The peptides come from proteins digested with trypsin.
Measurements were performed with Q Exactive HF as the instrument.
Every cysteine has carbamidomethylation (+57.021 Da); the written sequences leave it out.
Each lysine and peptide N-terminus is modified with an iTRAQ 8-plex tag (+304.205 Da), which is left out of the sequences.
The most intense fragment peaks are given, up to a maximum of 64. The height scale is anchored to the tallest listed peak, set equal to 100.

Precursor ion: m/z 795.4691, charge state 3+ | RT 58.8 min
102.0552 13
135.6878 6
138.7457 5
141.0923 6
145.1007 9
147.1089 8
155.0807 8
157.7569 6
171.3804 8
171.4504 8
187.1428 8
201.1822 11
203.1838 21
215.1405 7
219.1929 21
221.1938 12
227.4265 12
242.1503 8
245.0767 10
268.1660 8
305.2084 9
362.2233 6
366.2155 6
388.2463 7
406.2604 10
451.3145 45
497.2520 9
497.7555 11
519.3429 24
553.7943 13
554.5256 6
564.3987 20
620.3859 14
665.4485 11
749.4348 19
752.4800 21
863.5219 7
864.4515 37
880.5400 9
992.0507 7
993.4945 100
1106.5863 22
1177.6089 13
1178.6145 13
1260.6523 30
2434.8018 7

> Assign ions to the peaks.
993.4945 b6, 451.3145 y1, 864.4515 b5, 1260.6523 b9-18, 519.3429 b2, 1106.5863 b7, 752.4800 y4, 564.3987 y2, 749.4348 b4, 620.3859 b3, 1178.6145 b8 isotope, 102.0552 E immonium, 1177.6089 b8, 665.4485 y3, 245.0767 internal ED, 406.2604 b1, 880.5400 y5, 187.1428 internal LT-28, 242.1503 internal LQ, 863.5219 y5-17, 215.1405 internal LT

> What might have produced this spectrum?
TLTEDEIATILQSTLK [high, 90%]

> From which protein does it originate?
mitogen-activated protein kinase kinase (A0A8C2P4T2), residues 163 to 178 (other genes whose proteins hold it: 6).

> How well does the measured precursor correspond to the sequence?
Error +7.7 ppm vs. calculated m/z 795.4630.

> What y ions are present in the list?
y1, y2, y3, y4 and y5.

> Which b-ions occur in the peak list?
b1, b2, b3, b4, b5, b6, b7 and b8.